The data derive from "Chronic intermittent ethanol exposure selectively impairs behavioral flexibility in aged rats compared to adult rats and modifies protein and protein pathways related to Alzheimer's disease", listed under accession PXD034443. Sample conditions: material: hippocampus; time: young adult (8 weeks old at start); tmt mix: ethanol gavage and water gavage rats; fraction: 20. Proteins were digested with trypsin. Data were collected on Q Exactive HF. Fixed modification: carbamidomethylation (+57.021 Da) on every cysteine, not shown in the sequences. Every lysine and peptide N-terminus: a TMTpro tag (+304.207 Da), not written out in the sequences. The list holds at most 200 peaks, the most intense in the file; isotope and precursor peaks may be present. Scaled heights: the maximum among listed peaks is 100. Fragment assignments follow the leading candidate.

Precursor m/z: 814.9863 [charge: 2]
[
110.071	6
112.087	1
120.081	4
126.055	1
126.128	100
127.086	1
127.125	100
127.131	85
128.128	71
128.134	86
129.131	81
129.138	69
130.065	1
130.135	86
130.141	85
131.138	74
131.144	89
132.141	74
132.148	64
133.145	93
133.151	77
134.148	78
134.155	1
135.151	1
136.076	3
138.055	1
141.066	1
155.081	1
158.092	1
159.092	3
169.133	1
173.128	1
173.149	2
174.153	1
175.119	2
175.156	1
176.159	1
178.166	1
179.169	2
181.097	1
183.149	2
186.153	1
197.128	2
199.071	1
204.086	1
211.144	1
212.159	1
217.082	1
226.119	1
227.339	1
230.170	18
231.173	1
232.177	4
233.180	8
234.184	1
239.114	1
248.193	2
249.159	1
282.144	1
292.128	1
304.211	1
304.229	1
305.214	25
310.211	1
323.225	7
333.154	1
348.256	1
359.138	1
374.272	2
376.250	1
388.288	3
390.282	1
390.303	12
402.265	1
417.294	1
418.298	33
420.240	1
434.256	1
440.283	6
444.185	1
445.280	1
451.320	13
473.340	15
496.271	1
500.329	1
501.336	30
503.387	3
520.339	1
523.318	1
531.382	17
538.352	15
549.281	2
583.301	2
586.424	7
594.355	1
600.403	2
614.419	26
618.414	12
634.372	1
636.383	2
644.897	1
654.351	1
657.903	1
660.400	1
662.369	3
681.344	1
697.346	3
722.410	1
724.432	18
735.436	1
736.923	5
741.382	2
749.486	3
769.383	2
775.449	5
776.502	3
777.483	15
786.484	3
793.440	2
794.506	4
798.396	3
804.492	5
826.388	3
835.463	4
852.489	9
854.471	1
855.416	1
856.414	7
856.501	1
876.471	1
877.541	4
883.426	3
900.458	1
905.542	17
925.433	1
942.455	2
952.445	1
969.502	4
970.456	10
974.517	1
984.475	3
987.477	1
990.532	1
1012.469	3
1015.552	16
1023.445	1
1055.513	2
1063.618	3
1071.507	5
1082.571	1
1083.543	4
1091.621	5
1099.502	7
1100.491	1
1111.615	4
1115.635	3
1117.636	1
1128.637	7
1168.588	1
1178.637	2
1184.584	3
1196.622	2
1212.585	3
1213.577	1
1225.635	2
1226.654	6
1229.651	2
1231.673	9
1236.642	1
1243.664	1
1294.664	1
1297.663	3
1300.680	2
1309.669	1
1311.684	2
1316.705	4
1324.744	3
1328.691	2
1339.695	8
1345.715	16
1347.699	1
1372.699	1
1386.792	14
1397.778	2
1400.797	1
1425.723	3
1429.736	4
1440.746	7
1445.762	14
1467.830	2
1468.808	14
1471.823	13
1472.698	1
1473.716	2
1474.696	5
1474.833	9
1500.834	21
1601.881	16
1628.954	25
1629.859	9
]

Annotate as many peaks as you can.
m/z 126.13: tag reporter
m/z 127.13: tag reporter
m/z 127.13: tag reporter
m/z 128.13: tag reporter
m/z 128.13: tag reporter
m/z 129.13: tag reporter
m/z 129.14: tag reporter
m/z 130.14: tag reporter
m/z 130.14: tag reporter
m/z 131.14: tag reporter
m/z 131.14: tag reporter
m/z 132.14: tag reporter
m/z 132.15: tag reporter
m/z 133.15: tag reporter
m/z 133.15: tag reporter
m/z 134.15: tag reporter
m/z 134.16: tag reporter
m/z 135.15: tag reporter
m/z 136.08: immonium Y
m/z 159.09: immonium W
m/z 305.21: tag ion
m/z 374.27: a_1
m/z 402.27: b_1
m/z 451.32: y_1
m/z 473.34: a_2
m/z 501.34: b_2
m/z 520.34: y_2-H2O
m/z 538.35: y_2
m/z 586.42: a_3
m/z 614.42: b_3
m/z 724.43: y_3
m/z 749.49: a_4
m/z 777.48: b_4
m/z 835.46: y_4-NH3
m/z 852.49: y_4
m/z 877.54: a_5
m/z 905.54: b_5
m/z 1015.55: y_5
m/z 1091.62: b_6
m/z 1111.62: y_6-NH3
m/z 1128.64: y_6

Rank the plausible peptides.
PVIYQWSK
How sure: confident, 99%
Next best: none

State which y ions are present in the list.
y1, y2, y3, y4, y5 and y6.

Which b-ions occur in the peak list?
b1, b2, b3, b4, b5 and b6.

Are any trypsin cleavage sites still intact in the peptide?
None present.